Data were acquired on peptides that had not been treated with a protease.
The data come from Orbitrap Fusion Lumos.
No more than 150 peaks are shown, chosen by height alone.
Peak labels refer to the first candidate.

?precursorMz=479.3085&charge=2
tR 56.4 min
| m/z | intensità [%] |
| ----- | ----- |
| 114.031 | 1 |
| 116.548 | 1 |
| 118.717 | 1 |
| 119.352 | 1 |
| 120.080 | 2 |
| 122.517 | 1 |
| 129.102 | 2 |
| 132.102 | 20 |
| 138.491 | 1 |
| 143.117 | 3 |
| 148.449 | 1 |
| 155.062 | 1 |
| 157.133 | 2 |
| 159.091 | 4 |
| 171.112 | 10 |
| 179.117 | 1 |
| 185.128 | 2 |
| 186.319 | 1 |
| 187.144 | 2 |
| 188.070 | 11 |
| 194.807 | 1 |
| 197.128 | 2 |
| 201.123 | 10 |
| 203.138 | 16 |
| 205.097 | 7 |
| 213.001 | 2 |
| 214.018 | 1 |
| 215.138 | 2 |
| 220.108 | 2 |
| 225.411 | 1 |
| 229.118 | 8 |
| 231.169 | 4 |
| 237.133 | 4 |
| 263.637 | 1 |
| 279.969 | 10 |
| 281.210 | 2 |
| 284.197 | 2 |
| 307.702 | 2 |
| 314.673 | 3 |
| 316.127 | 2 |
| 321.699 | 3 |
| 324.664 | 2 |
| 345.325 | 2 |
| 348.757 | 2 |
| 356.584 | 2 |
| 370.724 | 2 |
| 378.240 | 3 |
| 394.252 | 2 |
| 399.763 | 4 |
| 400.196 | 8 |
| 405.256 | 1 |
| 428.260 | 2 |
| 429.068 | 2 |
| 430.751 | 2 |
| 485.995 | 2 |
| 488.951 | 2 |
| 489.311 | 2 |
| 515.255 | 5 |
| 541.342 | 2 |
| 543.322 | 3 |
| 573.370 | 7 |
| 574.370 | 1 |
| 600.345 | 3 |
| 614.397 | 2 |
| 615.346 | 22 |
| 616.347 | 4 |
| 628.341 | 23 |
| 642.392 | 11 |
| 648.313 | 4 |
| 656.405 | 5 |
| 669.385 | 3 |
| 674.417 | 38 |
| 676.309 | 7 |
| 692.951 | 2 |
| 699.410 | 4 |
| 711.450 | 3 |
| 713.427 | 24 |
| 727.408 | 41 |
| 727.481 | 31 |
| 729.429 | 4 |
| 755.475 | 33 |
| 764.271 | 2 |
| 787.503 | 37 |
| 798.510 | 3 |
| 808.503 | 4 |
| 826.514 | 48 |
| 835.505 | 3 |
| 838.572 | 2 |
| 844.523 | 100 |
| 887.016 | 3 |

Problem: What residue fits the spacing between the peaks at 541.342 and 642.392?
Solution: Subtraction gives 101.050, which matches the residue mass of threonine (T) (101.048).

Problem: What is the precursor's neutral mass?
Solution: Evaluating 2 × (m/z − 1.00728) gives 956.602 Da.

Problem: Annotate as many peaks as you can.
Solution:
* 132.102 = y1
* 143.117 = a2
* 171.112 = b2
* 185.128 = y2-18
* 187.144 = internal LT-28
* 197.128 = internal LT-18
* 203.138 = y2
* 215.138 = internal LT
* 284.197 = b3
* 321.699 = b6^2+
* 378.240 = b7^2+
* 394.252 = y7^2+
* 428.260 = internal GLTR
* 541.342 = b5
* 573.370 = y5
* 574.370 = y5 isotope
* 614.397 = a6
* 642.392 = b6
* 656.405 = y6-18
* 674.417 = y6
* 727.481 = a7
* 755.475 = b7
* 787.503 = y7
* 808.503 = b8-18
* 826.514 = b8
* 844.523 = y8

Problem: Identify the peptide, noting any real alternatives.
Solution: LGLTRTLAL
Match confidence: 99%
Next best: none

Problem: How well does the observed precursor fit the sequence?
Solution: Calc. m/z 479.3082, error +0.6 ppm.

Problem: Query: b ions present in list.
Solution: b2, b3, b5, b6, b7 and b8.

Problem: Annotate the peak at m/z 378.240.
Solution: The signal at m/z 378.240 is annotated b7^2+: the first 7 residues (LGLTRTL), charge 2+.

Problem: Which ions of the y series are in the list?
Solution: y1, y2, y5, y6, y7 and y8.